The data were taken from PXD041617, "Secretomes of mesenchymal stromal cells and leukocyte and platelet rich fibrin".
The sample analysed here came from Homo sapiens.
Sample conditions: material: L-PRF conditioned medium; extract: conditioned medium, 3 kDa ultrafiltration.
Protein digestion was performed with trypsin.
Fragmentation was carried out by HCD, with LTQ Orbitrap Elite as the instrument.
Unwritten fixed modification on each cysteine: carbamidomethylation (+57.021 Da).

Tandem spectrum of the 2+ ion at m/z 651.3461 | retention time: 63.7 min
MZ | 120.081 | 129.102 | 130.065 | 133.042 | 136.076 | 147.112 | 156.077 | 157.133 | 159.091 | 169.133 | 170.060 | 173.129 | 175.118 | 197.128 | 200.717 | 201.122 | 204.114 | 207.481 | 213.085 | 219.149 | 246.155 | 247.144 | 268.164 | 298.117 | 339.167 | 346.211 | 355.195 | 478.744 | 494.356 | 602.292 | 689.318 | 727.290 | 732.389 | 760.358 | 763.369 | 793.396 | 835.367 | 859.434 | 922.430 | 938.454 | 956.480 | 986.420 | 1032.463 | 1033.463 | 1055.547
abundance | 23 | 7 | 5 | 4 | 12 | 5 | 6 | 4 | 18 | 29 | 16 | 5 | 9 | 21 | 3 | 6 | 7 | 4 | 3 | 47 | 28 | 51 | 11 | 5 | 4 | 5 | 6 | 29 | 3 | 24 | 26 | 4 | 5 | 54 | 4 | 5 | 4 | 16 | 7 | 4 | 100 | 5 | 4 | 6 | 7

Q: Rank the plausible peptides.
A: FVVPVASPSGDAR
Reliability: confident, 99%
Close rivals: nothing close

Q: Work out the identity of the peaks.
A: 956.48 [y_10], 760.36 [y_8], 247.14 [b_2], 219.15 [a_2], 169.13 [int. VP-28], 478.74 [y_10^2+], 246.16 [y_2], 689.32 [y_7], 602.29 [y_6], 120.08 [immonium F], 197.13 [int. VP], 859.43 [y_9], 268.16 [int. PVA], 175.12 [y_1], 1055.55 [y_11], 355.20 [int. PVAS], 346.21 [b_3], 938.45 [y_10-18]

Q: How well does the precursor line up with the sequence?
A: The mass error is +0.1 ppm, as the calculated m/z is 651.3461.

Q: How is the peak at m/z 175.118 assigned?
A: The peak at m/z 175.118 is the ion y_1, which here means the last residue (R), charge 1+.

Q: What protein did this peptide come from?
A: Filamin-A (FLNA, P21333), residues 2321 to 2333.

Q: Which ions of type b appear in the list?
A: b2 and b3.